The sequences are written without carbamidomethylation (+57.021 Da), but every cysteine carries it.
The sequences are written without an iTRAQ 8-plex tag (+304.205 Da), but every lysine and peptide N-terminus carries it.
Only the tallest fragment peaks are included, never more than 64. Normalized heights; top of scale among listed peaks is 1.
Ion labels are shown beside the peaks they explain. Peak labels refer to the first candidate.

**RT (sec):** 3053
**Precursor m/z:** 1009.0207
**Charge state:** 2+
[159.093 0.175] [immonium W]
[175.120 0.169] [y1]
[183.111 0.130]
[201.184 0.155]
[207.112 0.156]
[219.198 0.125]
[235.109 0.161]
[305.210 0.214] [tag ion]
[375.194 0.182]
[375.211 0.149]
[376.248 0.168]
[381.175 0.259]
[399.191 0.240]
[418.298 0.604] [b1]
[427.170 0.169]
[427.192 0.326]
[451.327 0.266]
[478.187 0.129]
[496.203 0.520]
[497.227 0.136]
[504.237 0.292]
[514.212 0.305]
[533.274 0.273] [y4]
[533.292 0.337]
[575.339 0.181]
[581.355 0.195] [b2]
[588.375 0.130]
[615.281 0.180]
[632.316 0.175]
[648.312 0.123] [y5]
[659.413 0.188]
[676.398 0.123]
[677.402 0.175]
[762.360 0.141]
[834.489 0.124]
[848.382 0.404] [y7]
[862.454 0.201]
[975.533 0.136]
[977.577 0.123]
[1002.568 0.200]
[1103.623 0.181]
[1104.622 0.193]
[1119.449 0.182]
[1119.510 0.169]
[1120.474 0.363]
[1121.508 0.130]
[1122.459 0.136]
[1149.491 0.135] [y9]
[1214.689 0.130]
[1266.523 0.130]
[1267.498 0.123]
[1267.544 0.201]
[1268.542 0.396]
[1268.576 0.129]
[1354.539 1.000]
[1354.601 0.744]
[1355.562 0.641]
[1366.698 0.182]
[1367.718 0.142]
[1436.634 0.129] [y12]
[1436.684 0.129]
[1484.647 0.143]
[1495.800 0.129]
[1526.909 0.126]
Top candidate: IYSSLWDAEDWATR
Reliability: 99%
PTMs: only the fixed ones | Formula: C85[13C]7H133N22[15N]O28 | Monoisotopic mass: 2015.9896 Da | Error: +18.5 ppm | Explained intensity: 17% | Cleavages seen: 7 of 13 | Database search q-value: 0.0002

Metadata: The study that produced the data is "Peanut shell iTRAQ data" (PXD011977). The sample was prepared from Arachis hypogaea. The proteins underwent trypsin digestion. Data acquired on TripleTOF 5600.